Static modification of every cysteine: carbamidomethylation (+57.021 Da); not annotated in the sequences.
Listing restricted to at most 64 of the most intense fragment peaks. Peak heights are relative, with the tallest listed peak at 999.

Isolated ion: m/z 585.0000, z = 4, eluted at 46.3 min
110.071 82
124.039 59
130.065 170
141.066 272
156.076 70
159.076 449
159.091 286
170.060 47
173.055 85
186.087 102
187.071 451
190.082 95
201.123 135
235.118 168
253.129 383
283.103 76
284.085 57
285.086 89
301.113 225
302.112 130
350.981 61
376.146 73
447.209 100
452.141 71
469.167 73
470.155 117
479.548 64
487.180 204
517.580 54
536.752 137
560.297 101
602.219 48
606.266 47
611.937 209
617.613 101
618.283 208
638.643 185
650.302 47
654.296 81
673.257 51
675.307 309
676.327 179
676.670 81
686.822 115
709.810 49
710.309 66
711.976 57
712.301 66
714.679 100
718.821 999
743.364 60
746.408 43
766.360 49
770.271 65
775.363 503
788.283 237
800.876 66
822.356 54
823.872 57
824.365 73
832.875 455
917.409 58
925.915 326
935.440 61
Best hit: GEDGQWDLSNYHLM[Oxidation]DLGHPH (good)
Modified residues: oxidation on M14
Calculated mass: 2335.9916 Da
Intensity explained: 77%
Bonds covered: 14 of 19
Precursor neutral mass: 2335.971 Da
Annotation: 110.071 -> immonium H, 156.076 -> y1+, 159.076 -> a2+, 159.091 -> immonium W, 173.055 -> internal-DG, 186.087 -> internal-GQ, 187.071 -> b2+, 201.123 -> internal-LS, 235.118 -> y2-H2O+, 253.129 -> y2+, 284.085 -> b3-H2O+, 301.113 -> internal-DGQ, 302.112 -> internal-WD, 447.209 -> y4+, 469.167 -> b5-H2O+, 470.155 -> b5-NH3+, 479.548 -> y12+++, 487.180 -> b5+, 536.752 -> y9++, 560.297 -> y5+, 617.613 -> y15+++, 618.283 -> y10++, 673.257 -> b6+, 675.307 -> y11++, 686.822 -> y12-CH4SO++, 709.810 -> y12-H2O++, 710.309 -> y12-NH3++, 718.821 -> y12++, 743.364 -> y13-CH4SO++, 766.360 -> y13-H2O++, 770.271 -> b7-H2O+, 775.363 -> y13++, 788.283 -> b7+, 800.876 -> y14-CH4SO++, 822.356 -> y7+, 823.872 -> y14-H2O++, 824.365 -> y14-NH3++, 832.875 -> y14++, 917.409 -> y15-NH3++, 925.915 -> y15++, 935.440 -> y8+

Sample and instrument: Sample organism: Homo sapiens. For these spectra the fragmentation method was HCD.